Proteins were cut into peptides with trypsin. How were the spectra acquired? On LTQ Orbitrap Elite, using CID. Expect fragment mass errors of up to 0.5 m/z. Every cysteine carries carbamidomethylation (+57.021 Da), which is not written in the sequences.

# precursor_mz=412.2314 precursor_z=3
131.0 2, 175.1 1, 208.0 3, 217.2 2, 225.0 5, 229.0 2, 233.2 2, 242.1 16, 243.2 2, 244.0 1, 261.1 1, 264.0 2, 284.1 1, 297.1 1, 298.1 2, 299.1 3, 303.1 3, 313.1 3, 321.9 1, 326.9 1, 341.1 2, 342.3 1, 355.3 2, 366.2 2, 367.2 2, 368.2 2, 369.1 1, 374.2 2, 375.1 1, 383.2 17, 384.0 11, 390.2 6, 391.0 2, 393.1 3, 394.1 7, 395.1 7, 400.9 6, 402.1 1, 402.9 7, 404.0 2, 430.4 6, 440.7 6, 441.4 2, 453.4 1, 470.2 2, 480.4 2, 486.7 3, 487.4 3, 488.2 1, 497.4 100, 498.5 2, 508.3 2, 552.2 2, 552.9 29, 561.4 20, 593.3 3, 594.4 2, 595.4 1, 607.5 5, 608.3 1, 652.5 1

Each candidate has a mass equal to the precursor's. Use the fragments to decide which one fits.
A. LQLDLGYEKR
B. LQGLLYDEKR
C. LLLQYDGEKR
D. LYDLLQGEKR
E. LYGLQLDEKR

A, peptide LQLDLGYEKR. The b and y ion matches total 13 for A, 7 for B, 4 for C, 4 for D and 4 for E.

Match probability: 0.99
Fragment matches:
- 303.1: y2 +KR
- 383.2: y6++
- 440.7: y7++ +D
- 497.4: y8++ +L
- 561.4: y9++ +Q
- 242.1: b2 +LQ
- 355.3: b3 +L
- 470.2: b4 +D